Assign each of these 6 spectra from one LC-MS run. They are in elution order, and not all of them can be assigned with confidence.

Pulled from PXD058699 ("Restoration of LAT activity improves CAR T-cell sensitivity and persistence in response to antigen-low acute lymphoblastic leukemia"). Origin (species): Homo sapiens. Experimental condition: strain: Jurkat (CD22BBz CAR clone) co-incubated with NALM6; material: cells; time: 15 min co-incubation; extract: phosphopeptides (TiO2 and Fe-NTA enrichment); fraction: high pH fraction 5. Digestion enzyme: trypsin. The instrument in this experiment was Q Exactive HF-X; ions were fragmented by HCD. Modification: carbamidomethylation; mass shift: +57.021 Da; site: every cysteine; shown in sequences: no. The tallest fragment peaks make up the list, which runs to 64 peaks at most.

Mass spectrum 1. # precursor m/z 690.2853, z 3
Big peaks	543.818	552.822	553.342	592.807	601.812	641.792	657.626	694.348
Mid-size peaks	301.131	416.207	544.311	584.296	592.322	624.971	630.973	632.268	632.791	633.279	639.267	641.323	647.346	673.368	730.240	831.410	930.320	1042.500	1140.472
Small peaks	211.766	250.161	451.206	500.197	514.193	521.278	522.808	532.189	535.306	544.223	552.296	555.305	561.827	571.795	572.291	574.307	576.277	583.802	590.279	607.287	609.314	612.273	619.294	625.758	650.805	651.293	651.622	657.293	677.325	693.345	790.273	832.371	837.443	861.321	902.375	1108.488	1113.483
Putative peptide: SR(+6.02)S(+79.97)DEEAS(+79.97)PLHPACSQK(+4.03) [fair]; or S(+79.97)R(+6.02)SDEEAS(+79.97)PLHPACSQK(+4.03) [speculative]
Species: Homo sapiens
Annotation (top candidate):
y6	694.348
y7	831.410
y7(2+)	416.207
y9(2+)	521.278
b2	250.161
b4	532.189
b6	790.273
b7	861.321
y6-NH3	677.325
b8-H3PO4	930.320
b9-H3PO4(2+)	514.193
b10-H3PO4	1140.472
b11-H3PO4(2+)	639.267
p-H3PO4(3+)	657.626
int. PACSQ	544.223

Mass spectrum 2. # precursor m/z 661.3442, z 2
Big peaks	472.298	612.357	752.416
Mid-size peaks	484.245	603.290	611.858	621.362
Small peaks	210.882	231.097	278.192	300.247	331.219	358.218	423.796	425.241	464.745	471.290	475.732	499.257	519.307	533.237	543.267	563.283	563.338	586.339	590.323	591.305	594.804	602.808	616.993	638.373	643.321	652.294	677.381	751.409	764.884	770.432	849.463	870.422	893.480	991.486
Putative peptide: APR(+6.02)PSAPS(+79.97)PPPR(+6.02) [fair]
Annotation:
y2	278.192
y4	472.298
y9	991.486
b3	331.219
b6	586.339
y3-NH3	358.218
y6-H3PO4	638.373
b8-H3PO4	752.416
b9-H3PO4	849.463
b9-H3PO4(2+)	425.241
p-H3PO4(2+)	612.357

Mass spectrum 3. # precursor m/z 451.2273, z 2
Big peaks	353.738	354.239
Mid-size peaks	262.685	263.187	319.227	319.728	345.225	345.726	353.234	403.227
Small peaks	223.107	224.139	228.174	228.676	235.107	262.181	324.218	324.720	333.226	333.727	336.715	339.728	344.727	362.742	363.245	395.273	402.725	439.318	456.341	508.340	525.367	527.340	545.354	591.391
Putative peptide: no confident match

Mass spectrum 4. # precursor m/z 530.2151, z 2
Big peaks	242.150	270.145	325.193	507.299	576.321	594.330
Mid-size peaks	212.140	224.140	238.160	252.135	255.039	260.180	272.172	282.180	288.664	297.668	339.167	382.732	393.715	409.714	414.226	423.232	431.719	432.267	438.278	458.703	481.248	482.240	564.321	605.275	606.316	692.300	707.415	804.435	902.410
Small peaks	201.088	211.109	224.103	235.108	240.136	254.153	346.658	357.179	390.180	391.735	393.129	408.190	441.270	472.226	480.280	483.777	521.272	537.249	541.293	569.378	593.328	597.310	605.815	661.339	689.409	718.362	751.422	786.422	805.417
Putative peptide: S(+79.97)SISS(+79.97)ISGR(+6.02) [tentative]; or SS(+79.97)ISS(+79.97)ISGR(+6.02) [tentative]
Species: Homo sapiens
Annotation (top candidate):
y2	238.160
y3	325.193
y4	438.278
y5	605.275
y6(2+)	346.658
b2	255.039
y5-H3PO4	507.299
y5-H3PO4(2+)	254.153
y6-H3PO4	594.330
y6-H3PO4(2+)	297.668
y7-H3PO4	707.415
b3-H3PO4	270.145
b4-H3PO4	357.179

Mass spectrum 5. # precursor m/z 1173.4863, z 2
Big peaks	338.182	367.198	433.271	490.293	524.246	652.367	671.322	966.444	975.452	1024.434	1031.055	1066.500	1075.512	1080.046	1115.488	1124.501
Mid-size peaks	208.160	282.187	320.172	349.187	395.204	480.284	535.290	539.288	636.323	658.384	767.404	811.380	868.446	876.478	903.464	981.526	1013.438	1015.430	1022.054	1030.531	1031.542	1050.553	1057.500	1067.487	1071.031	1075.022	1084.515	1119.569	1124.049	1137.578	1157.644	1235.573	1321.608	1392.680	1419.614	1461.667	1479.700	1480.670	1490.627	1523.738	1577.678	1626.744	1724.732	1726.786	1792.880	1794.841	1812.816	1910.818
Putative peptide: SLHGEFSAS(+79.97)DSS(+79.97)LTDIQETR(+6.02) [fair]; or SLHGEFSAS(+79.97)DS(+79.97)SLTDIQETR(+6.02) [speculative]; or SLHGEFS(+79.97)ASDSS(+79.97)LTDIQETR(+6.02) [speculative]
Species: Homo sapiens
Annotation (top candidate):
y2	282.187
y4	539.288
y5	652.367
y6	767.404
y7	868.446
y8	981.526
y10	1235.573
b3	338.182
b4	395.204
b5	524.246
b6	671.322
y9-H3PO4	1050.553
y10-H3PO4	1137.578
y12-H3PO4	1419.614
y14-H3PO4	1577.678
y15-H3PO4	1724.732
y17-H3PO4	1910.818
y18-H3PO4(2+)	1024.434
b3-H2O	320.172
b8-H2O	811.380
b10-H3PO4	1013.438
p-H3PO4(2+)	1124.501

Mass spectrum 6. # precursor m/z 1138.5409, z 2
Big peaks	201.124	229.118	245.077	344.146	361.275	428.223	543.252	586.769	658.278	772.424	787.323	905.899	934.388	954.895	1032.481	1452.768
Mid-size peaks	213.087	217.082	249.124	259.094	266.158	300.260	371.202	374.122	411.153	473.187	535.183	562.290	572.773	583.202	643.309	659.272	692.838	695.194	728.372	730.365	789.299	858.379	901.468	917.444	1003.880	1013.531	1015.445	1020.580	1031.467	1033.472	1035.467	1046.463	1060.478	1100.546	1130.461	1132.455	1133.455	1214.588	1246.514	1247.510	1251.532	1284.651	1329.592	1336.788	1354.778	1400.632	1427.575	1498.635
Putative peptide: DSM(+15.99)NATSTPAALSPSVLTT(+79.97)PSK(+4.03) [speculative]; or DSM(+15.99)NATSTPAALSPSVLTTPS(+79.97)K(+4.03) [speculative]; or DSM(+15.99)NATSTPAALSPSVLT(+79.97)TPSK(+4.03) [speculative]
Annotation (top candidate):
y6	730.365
y9	1013.531
y10	1100.546
y12	1284.651
y14	1452.768
b5	535.183
y14-H3PO4	1354.778
b13-NH3	1246.514
b13-NH3 13C	1247.510